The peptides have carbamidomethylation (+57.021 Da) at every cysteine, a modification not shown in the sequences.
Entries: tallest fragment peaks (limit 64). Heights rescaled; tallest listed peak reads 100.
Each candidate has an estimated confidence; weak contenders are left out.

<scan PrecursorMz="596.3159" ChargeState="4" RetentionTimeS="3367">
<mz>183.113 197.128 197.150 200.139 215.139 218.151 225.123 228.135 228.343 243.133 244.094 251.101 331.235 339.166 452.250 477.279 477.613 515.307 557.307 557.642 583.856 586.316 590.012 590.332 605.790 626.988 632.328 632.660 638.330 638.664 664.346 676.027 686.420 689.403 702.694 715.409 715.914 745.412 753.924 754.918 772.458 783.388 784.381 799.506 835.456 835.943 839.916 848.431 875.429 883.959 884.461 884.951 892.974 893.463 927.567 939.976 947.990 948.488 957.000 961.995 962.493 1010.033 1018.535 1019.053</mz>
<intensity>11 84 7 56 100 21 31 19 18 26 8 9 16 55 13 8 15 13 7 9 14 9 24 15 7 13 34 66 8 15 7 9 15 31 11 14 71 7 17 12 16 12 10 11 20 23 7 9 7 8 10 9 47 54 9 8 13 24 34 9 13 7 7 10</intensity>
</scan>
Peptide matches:
1. EINLQDYEGHQKQLQQVIAK | high, 99%
Modified residues: none; Molecular formula: C104H168N30O34; Intensity explained: 51%; Cleavages seen: 12 of 19; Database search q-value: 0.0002; Observed mass: 2381.234 Da; Residues whose order the peaks leave open: E1-I2, G9-K12, Q15-V17, A19-K20
Fragment matches: 218.151 y2, 331.235 y3, 686.420 y6, 799.506 y7, 927.567 y8, 689.403 y12++, 753.924 y13++, 835.456 y14++, 557.307 y14+++, 892.974 y15++, 957.000 y16++, 638.330 y16+++, 676.027 y17+++, 243.133 b2, 200.139 y2-H2O, 583.856 y10-NH3++, 745.412 y13-NH3++, 883.959 y15-H2O++, 884.461 y15-NH3++, 947.990 y16-H2O++, 948.488 y16-NH3++, 225.123 b2-H2O, 339.166 b3-H2O, 452.250 b4-H2O, 839.916 b14-H2O++, 215.139 a2, 228.135 internal IN, 244.094 internal QD, 557.642 y14+++ M+1, 638.664 y16+++ M+1

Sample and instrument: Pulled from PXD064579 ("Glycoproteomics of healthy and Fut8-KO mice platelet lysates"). organism=Mus musculus. Sample conditions: material: platelet lysate; extract: HILIC glycopeptide enrichment of tryptic peptides. Digestion was done with trypsin. The spectra come from Orbitrap Exploris 480, and fragmentation was by HCD.